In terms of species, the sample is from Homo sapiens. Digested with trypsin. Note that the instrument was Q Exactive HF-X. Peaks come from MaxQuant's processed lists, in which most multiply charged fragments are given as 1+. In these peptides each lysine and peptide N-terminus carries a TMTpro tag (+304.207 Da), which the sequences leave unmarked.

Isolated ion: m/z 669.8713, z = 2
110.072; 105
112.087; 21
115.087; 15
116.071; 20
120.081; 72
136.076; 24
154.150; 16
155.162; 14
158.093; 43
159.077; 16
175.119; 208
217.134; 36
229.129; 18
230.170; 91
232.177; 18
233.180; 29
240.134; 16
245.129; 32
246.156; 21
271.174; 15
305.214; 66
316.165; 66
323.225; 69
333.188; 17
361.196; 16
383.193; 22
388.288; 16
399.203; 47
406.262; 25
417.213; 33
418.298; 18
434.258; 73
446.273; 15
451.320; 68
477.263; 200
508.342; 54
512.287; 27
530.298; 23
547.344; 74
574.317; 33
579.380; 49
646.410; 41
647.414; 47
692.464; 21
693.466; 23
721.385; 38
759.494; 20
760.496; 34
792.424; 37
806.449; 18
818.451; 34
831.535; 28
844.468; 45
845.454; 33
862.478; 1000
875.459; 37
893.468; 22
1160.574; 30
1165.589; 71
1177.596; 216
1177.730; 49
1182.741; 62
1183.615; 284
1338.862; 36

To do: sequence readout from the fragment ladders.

A precursor at m/z 669.8713 with charge 2+ means a neutral mass of 1337.728 Da.

y ladder, read from the C-terminal end, beginning with water plus a proton (19.018):
y1 175.119: +156.101 = R
y2 246.156: +71.037 = A
y3 333.188: +87.032 = S
y4 446.273: +113.085 = L/I
y 862.478: +416.205 = an unassigned stretch
The last y ion falls 476.26 short of MH+, which corresponds to maybe D + G, after taking off the terminal +304.21; order not shown

b ladder, read from the N-terminal end, beginning with a proton (1.007):
b2 477.263: +476.256 = maybe D + G, after taking off the terminal +304.21; order not shown
b3 574.317: +97.054 = P
b4 721.385: +147.068 = F
b5 792.424: +71.039 = A
b6 893.468: +101.044 = T

These steps get as far as [476.256]PFATLSAR, leaving the gaps open. Mass does not tell L from I, so L stands for either.

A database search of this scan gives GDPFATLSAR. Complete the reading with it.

- (+304.21)-GD: calculated 476.256, observed 476.256
The peptide's calculated mass is 1337.726 Da.

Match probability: 0.99
Fragment assignments: 175.119 (y1 +R) | 246.156 (y2 +A) | 333.188 (y3 +S) | 446.273 (y4 +L) | 862.478 (y8) | 477.263 (b2 +GD) | 574.317 (b3 +P) | 721.385 (b4 +F) | 792.424 (b5 +A) | 893.468 (b6 +T) | 158.093 (y1-NH3) | 229.129 (y2-NH3) | 316.165 (y3-NH3) | 530.298 (y5-NH3) | 844.468 (y8-H2O) | 845.454 (y8-NH3) | 875.459 (b6-H2O) | 159.077 (internal-SA) | 217.134 (internal-PF-CO) | 245.129 (internal-PF) | 417.213 (internal-PFAT) | 112.087 (immonium R-NH3) | 120.081 (immonium F) | 305.214 (intact tag)